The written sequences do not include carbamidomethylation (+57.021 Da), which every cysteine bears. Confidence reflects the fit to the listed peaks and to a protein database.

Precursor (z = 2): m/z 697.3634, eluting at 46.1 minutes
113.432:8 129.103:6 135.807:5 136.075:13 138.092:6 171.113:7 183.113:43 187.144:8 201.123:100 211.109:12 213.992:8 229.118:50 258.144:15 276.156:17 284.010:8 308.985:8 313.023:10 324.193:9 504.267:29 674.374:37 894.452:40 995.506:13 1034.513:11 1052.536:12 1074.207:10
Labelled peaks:
m/z 276.156: y2 +Q(+0.98)K
m/z 504.267: y4 +LD
m/z 674.374: y6 +GI
m/z 894.452: y8 +GY
m/z 995.506: y9 +T
m/z 1052.536: y10 +G
m/z 229.118: b2 +EV
m/z 129.103: y1-H2O
m/z 258.144: y2-H2O
m/z 1034.513: y10-H2O
m/z 211.109: b2-H2O
m/z 324.193: b3-H2O
m/z 201.123: a2
m/z 171.113: internal IG
m/z 136.075: imm(Y)
Best candidate: EVIGTGYGILDQ(+0.98)K (0.99)
Formula: C62H100N14O22
Theoretical neutral mass: 1392.7137 Da
Bonds covered: 7 of 12
Protein match: Protein canopy homolog 3 (CNPY3, Q9BT09)
Protein positions: 71-83
Organism: Homo sapiens
Observed mass: 1392.712 Da

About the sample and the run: The origin of the sample is Homo sapiens. Protein cleavage by trypsin. Dissociation method: HCD.